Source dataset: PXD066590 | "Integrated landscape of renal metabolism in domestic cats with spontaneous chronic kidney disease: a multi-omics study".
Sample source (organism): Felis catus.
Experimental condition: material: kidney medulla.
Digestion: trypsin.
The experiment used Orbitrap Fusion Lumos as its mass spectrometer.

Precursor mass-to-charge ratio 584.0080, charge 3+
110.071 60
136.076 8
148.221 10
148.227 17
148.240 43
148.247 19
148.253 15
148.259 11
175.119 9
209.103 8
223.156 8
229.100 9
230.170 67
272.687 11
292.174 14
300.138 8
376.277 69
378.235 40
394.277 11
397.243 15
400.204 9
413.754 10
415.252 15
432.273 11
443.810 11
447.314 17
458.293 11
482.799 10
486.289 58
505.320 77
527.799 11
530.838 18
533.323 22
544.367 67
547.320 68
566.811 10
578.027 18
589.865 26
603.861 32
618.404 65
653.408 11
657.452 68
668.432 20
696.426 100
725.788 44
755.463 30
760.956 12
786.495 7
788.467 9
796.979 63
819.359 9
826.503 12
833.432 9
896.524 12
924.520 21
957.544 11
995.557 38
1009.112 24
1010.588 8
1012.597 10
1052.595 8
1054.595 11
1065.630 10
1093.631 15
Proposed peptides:
1. (+229.16)-GQAPLPMAHIEK(+229.16), high
Elemental formula: C73[13C]8H134N18[15N]2O20S | Calculated monoisotopic mass: 1749.0013 Da | Mass error: +0.5 ppm | Share of listed intensity explained: 50% | Backbone bonds with an ion: 9 of 11 | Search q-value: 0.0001 | Protein's organism: Felis catus | Measured neutral mass: 1749.002 Da
Ions assigned: 110.071: imm H, 209.103: int AH, 229.100: int PM, 230.170: whole tag, 300.138: int PMA, 376.277: y1+, 378.235: y4++, 397.243: b2-H2O+, 413.754: y5++, 415.252: b2+, 458.293: a3+, 486.289: b3+, 505.320: y2+, 527.799: y7++, 566.811: b9++, 618.404: y3+, 668.432: a5+, 696.426: b5+, 755.463: y4+, 826.503: y5+, 896.524: a7+, 924.520: b7+, 957.544: y6+, 995.557: b8+, 1054.595: y7+